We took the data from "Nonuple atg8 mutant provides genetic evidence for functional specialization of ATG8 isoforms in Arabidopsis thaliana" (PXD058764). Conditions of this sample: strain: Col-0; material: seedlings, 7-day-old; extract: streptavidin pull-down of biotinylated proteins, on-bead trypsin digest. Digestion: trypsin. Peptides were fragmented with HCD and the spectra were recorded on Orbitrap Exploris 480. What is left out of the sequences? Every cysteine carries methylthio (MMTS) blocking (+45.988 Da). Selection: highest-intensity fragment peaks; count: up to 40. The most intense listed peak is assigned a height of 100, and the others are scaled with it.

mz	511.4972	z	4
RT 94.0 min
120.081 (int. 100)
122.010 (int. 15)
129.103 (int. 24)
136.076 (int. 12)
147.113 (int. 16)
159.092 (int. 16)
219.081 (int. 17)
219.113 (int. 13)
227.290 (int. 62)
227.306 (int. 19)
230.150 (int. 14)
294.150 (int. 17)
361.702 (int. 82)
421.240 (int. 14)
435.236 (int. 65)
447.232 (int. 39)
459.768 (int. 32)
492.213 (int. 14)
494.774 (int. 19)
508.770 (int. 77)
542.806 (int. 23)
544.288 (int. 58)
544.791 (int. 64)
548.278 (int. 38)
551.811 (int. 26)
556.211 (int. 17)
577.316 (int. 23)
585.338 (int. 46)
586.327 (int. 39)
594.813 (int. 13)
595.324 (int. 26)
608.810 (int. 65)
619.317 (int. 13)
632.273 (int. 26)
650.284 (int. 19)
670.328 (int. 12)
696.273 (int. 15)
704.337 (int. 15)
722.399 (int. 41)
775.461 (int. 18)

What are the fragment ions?
imm(F) (120.081) | y1-H2O (129.103) | y1 (147.113) | int FA (219.113) | y2-CH4SO (230.150) | y2 (294.150) | b6++ (361.702) | b7++ (435.236) | y4-CH4SO (492.213) | b8++ (508.770) | b9++ (544.288) | b9++ isotope (544.791) | y4 (556.211) | b5 (585.338) | b10++ (608.810) | y6-CH4SO (650.284) | y6-H2O (696.273) | b6 (722.399)

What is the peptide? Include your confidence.
1. RSLLDHFFAELGTM(+15.99)DM(+15.99)K (confidence 99%)